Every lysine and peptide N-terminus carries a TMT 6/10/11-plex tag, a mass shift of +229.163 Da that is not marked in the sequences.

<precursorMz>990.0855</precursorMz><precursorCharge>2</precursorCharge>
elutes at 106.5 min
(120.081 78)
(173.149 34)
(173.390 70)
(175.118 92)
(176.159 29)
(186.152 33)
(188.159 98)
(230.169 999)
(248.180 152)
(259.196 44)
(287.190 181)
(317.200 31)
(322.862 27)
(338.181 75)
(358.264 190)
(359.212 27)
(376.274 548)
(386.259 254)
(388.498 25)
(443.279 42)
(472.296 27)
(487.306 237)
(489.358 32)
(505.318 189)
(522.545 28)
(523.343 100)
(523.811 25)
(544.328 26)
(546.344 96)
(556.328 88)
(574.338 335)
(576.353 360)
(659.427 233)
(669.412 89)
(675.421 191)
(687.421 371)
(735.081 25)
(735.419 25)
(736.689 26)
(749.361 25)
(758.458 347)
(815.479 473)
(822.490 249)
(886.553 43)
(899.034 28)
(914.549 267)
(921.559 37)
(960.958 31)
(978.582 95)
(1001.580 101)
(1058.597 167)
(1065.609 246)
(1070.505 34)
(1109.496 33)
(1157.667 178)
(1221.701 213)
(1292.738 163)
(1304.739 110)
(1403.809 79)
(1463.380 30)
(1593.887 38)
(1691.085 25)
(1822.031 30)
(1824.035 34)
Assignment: GVTSLAGVSGVFVAEK (prob. 99%)
Mods: only the fixed ones; Precursor mass error: +3.0 ppm; Backbone bonds with an ion: 15 of 15; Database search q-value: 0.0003; Protein match: Uncharacterized protein, isoform C (Dmel\CG9784, M9PHS8); Protein positions: 480-495; Species: Drosophila melanogaster; Order not fixed by the main ion series: none
Peak assignments: [(230.169, "intact tag"), (376.274, "y1"), (815.479, "b7"), (687.421, "b5"), (576.353, "y3"), (758.458, "b6"), (574.338, "b4"), (914.549, "b8"), (386.259, "b2"), (822.490, "y5"), (1065.609, "y8"), (487.306, "b3"), (659.427, "a5"), (1221.701, "y10"), (675.421, "y4"), (358.264, "a2"), (505.318, "y2"), (287.190, "b1"), (1157.667, "b11"), (1058.597, "b10"), (1292.738, "y11"), (1304.739, "b12"), (1001.580, "b9"), (546.344, "a4"), (978.582, "y7"), (669.412, "b5-H2O"), (556.328, "b4-H2O"), (1403.809, "b13"), (120.081, "Imm-F"), (259.196, "a1"), (886.553, "a8"), (1593.887, "y14"), (921.559, "y6")]

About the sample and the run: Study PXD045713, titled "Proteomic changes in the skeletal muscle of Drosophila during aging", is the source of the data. Sample species: Drosophila melanogaster. Experimental condition: run type: fraction series; strain: w1118; material: thorax (skeletal muscle), male; mixed conditions: age 1 week and 8 weeks; fraction: 4. Enzymatic digestion was performed using trypsin. How were the spectra acquired? On Orbitrap Fusion, using HCD.